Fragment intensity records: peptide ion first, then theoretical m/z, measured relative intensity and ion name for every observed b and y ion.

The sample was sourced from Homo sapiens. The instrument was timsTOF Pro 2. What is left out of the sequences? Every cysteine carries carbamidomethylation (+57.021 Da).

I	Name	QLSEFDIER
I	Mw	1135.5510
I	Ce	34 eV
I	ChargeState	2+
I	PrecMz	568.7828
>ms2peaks
417.246 (rel. int. 49) y3
458.225 (rel. int. 90) b4
532.273 (rel. int. 15) y4
679.341 (rel. int. 89) y5
808.384 (rel. int. 100) y6
895.416 (rel. int. 51) y7
1008.500 (rel. int. 52) y8

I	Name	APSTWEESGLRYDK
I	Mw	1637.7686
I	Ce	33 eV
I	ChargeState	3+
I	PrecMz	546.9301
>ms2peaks
256.129 (rel. int. 100) b3
419.725 (rel. int. 60) y7^2
692.331 (rel. int. 52) y11^2
735.847 (rel. int. 79) y12^2
838.442 (rel. int. 36) y7
967.484 (rel. int. 35) y8
1096.527 (rel. int. 38) y9
1282.606 (rel. int. 19) y10

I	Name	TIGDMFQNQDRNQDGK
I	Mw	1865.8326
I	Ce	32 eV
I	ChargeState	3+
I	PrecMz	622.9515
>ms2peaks
319.161 (rel. int. 38) y3
537.750 (rel. int. 30) y9^2
561.263 (rel. int. 11) y5
675.313 (rel. int. 38) y11^2
717.364 (rel. int. 46) y6
740.833 (rel. int. 24) y12^2
826.858 (rel. int. 100) y14^2
832.391 (rel. int. 23) y7
1074.492 (rel. int. 38) y9

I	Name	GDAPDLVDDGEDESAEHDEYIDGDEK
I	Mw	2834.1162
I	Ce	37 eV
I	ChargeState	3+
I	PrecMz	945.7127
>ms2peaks
244.093 (rel. int. 82) b3
276.155 (rel. int. 63) y2
448.204 (rel. int. 42) y4
456.173 (rel. int. 58) b5
563.231 (rel. int. 17) y5
569.257 (rel. int. 92) b6
668.325 (rel. int. 57) b7
783.352 (rel. int. 38) b8
818.834 (rel. int. 36) y14^2
839.378 (rel. int. 38) y7
876.845 (rel. int. 48) b17^2
898.379 (rel. int. 48) b9
940.869 (rel. int. 42) y16^2
955.400 (rel. int. 8) b10
969.380 (rel. int. 71) y17^2
1026.893 (rel. int. 49) y18^2
1084.406 (rel. int. 62) y19^2
1084.443 (rel. int. 70) b11
1133.941 (rel. int. 70) y20^2
1190.483 (rel. int. 53) y21^2
1247.996 (rel. int. 100) y22^2
1296.523 (rel. int. 81) y23^2

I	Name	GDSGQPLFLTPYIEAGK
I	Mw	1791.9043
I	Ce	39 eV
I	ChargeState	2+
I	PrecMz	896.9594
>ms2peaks
260.088 (rel. int. 89) b3
275.171 (rel. int. 55) y3
317.109 (rel. int. 72) b4
404.214 (rel. int. 53) y4
445.168 (rel. int. 44) b5
517.298 (rel. int. 66) y5
655.305 (rel. int. 47) b7
680.361 (rel. int. 58) y6
777.414 (rel. int. 61) y7
802.373 (rel. int. 56) b8
878.462 (rel. int. 56) y8
991.546 (rel. int. 58) y9
1138.614 (rel. int. 100) y10
1251.698 (rel. int. 41) y11
1276.621 (rel. int. 43) b12
1348.751 (rel. int. 42) y12
1389.705 (rel. int. 26) b13

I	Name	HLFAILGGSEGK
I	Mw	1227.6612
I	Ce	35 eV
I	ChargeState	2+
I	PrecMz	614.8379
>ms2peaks
204.134 (rel. int. 46) y2
251.150 (rel. int. 99) b2
420.209 (rel. int. 58) y4
469.256 (rel. int. 100) b4
477.230 (rel. int. 78) y5
534.252 (rel. int. 95) y6
582.340 (rel. int. 57) b5
647.336 (rel. int. 93) y7
695.424 (rel. int. 29) b6
760.420 (rel. int. 51) y8
831.457 (rel. int. 76) y9
978.525 (rel. int. 23) y10
1025.542 (rel. int. 67) b10

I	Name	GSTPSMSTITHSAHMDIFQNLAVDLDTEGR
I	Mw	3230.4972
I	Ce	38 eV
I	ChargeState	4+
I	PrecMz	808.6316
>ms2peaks
430.193 (rel. int. 36) b5
452.722 (rel. int. 39) y8^2
462.231 (rel. int. 30) y4
561.234 (rel. int. 19) b6
577.258 (rel. int. 54) y5
690.342 (rel. int. 100) y6
749.313 (rel. int. 29) b8
805.369 (rel. int. 42) y7
821.353 (rel. int. 20) b16^2
904.437 (rel. int. 37) y8
951.430 (rel. int. 37) b18^2
975.474 (rel. int. 27) y9
1072.480 (rel. int. 37) b20^2
1088.558 (rel. int. 8) y10
1129.022 (rel. int. 25) b21^2
1164.541 (rel. int. 11) b22^2
1202.601 (rel. int. 5) y11
1477.728 (rel. int. 8) y13

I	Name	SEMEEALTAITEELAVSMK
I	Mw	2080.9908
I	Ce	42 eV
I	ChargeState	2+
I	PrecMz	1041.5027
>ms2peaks
348.122 (rel. int. 72) b3
365.185 (rel. int. 47) y3
464.254 (rel. int. 97) y4
606.208 (rel. int. 62) b5
677.245 (rel. int. 29) b6
777.417 (rel. int. 31) y7
790.329 (rel. int. 76) b7
891.376 (rel. int. 50) b8
906.460 (rel. int. 47) y8
962.414 (rel. int. 55) b9
1007.508 (rel. int. 100) y9
1075.498 (rel. int. 82) b10
1120.592 (rel. int. 72) y10
1191.629 (rel. int. 92) y11
1292.677 (rel. int. 55) y12
1434.630 (rel. int. 28) b13

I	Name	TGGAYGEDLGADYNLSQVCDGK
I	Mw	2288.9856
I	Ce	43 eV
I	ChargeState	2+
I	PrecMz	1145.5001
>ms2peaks
204.134 (rel. int. 57) y2
319.161 (rel. int. 88) y3
450.198 (rel. int. 92) b5
479.192 (rel. int. 100) y4
507.220 (rel. int. 58) b6
578.260 (rel. int. 98) y5
636.262 (rel. int. 40) b7
706.319 (rel. int. 70) y6
751.289 (rel. int. 46) b8
793.351 (rel. int. 78) y7
864.373 (rel. int. 28) b9
906.435 (rel. int. 27) y8
921.395 (rel. int. 63) b10
992.432 (rel. int. 29) b11
1020.478 (rel. int. 71) y9
1107.459 (rel. int. 20) b12
1183.541 (rel. int. 69) y10
1270.522 (rel. int. 25) b13
1298.568 (rel. int. 21) y11
1384.565 (rel. int. 29) b14
1426.627 (rel. int. 22) y13
1497.649 (rel. int. 19) b15

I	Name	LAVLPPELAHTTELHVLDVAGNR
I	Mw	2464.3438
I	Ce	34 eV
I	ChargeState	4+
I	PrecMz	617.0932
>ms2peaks
284.197 (rel. int. 37) b3
417.220 (rel. int. 46) y4
516.289 (rel. int. 32) y5
631.316 (rel. int. 49) y6
712.878 (rel. int. 50) y13^2
744.400 (rel. int. 32) y7
843.468 (rel. int. 12) y8
980.527 (rel. int. 26) y9
986.516 (rel. int. 100) y18^2
1035.042 (rel. int. 7) y19^2
1091.584 (rel. int. 45) y20^2
1222.654 (rel. int. 26) y11
1323.702 (rel. int. 24) y12

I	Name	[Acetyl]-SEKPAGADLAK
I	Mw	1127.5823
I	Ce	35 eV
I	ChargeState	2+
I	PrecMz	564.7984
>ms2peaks
484.240 (rel. int. 75) b4
517.298 (rel. int. 87) y5
612.299 (rel. int. 100) b6
645.357 (rel. int. 98) y7
683.336 (rel. int. 99) b7
911.447 (rel. int. 38) b9